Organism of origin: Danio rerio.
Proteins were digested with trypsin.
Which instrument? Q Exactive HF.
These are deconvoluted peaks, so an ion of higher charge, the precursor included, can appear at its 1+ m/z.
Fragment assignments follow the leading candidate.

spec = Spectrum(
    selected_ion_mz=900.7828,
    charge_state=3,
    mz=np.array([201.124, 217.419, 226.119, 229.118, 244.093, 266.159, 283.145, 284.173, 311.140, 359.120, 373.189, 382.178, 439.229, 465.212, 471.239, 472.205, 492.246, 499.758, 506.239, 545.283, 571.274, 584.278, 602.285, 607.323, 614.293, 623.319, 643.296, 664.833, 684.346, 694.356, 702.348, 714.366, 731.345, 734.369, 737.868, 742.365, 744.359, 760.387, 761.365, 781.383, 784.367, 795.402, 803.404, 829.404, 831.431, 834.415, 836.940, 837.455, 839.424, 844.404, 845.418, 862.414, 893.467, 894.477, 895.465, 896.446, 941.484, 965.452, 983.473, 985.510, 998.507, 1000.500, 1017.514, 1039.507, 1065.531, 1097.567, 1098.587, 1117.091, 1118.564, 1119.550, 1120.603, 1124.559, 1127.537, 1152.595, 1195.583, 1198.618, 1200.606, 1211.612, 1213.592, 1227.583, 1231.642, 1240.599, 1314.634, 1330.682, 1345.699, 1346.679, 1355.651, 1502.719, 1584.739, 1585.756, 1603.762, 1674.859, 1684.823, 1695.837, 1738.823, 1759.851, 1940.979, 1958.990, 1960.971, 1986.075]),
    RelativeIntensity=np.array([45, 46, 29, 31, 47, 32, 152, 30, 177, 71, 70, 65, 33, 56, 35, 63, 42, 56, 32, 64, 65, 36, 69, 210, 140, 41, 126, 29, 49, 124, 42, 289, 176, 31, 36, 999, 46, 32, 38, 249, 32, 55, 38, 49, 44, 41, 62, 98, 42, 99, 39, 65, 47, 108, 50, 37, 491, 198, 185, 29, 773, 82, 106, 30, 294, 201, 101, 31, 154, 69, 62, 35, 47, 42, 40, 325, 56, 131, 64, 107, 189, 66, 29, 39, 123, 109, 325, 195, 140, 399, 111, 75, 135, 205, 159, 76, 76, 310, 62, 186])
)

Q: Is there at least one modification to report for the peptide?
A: Modifications to report: none.

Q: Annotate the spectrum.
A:
y(2) 284.173
y(5) 545.283
y(7) 731.345
y(9) 941.484
y(9)^2 471.239
y(10) 998.507
y(10)^2 499.758
y(11) 1097.567
y(12) 1198.618
y(13) 1345.699
y(19) 1958.990
b(4) 506.239
b(5) 643.296
b(6) 742.365
b(7) 839.424
b(8) 896.446
b(9) 983.473
b(9)^2 492.246
b(11) 1227.583
b(11)^2 614.293
b(12) 1355.651
b(13) 1502.719
b(14) 1603.762
b(16) 1759.851
b(18)^2 985.510
y(13)-17^2 664.833
y(19)-18 1940.979
b(9)-18 965.452
b(14)-18 1585.756
b(15)-18 1684.823
a(6) 714.366
internal-TV 201.124
internal-GEG 244.093
internal-PFQ 373.189

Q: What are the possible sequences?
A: YRGEHVPGSPFQFTVGPLGEGGFHK
Match confidence: 0.99

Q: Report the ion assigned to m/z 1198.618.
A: The peak at m/z 1198.618 is the ion y(12), which here means the last 12 residues (TVGPLGEGGFHK), charge 1+.

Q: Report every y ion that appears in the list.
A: y2, y5, y7, y9, y10, y11, y12, y13 and y19.

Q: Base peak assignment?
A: m/z 742.365 corresponds to b(6), i.e. the first 6 residues (YRGEHV), charge 1+.

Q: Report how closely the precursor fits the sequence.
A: m/z (calc) = 900.7821; error = +0.8 ppm.